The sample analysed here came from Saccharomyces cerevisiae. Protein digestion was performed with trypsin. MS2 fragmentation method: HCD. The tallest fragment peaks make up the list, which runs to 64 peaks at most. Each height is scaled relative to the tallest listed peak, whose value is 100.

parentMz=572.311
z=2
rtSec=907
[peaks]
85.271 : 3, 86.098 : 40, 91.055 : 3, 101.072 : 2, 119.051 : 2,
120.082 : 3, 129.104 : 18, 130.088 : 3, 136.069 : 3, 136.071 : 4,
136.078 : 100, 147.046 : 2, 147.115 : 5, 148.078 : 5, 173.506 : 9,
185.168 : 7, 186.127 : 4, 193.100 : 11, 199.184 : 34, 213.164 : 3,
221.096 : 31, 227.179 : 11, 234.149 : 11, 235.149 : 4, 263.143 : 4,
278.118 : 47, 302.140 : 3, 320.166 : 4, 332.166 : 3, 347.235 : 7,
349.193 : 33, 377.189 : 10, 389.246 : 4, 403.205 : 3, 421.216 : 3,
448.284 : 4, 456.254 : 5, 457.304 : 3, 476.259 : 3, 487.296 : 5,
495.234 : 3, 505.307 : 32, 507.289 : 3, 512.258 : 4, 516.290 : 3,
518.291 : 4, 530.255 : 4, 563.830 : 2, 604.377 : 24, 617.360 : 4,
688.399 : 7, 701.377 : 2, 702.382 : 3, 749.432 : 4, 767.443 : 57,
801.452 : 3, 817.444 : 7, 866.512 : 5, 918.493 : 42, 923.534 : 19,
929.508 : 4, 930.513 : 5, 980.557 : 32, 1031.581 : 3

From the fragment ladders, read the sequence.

At charge 2+, a precursor m/z of 572.311 gives a neutral mass of 1142.607 Da.

y series, C-terminal end first, starting from the mass of water plus a proton (19.018):
y1 147.115: +128.097 = K
y2 234.149: +87.034 = S
y3 347.235: +113.086 = L/I
y4 448.284: +101.049 = T
y5 505.307: +57.023 = G
y6 604.377: +99.070 = V
y7 767.443: +163.066 = Y
y8 866.512: +99.069 = V
y9 923.534: +57.022 = G
y10 980.557: +57.023 = G
Intact peptide (MH+) less the final y ion: 163.06 = Y

b series, N-terminal end first, starting from the mass of a proton (1.007):
b2 221.096: +220.089 = tentatively G + Y, order unknown
b3 278.118: +57.022 = G
b4 377.189: +99.071 = V

So the match is YGGVYVGTLSK, and its mass works out to 1142.597 Da. The mass differences alone cannot distinguish L from I.

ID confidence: firm, 99%
Fragment matches: 147.115 is y1+ | 234.149 is y2+ | 347.235 is y3+ | 448.284 is y4+ | 505.307 is y5+ | 604.377 is y6+ | 767.443 is y7+ | 866.512 is y8+ | 923.534 is y9+ | 980.557 is y10+ | 221.096 is b2+ | 278.118 is b3+ | 377.189 is b4+ | 129.104 is y1-H2O+ | 130.088 is y1-NH3+ | 487.296 is y5-H2O+ | 749.432 is y7-H2O+ | 193.100 is a2+ | 349.193 is a4+ | 235.149 is internal VY-CO | 263.143 is internal VY | 320.166 is internal GVY | 421.216 is internal YVGT | 86.098 is imm. L/I | 136.078 is imm. Y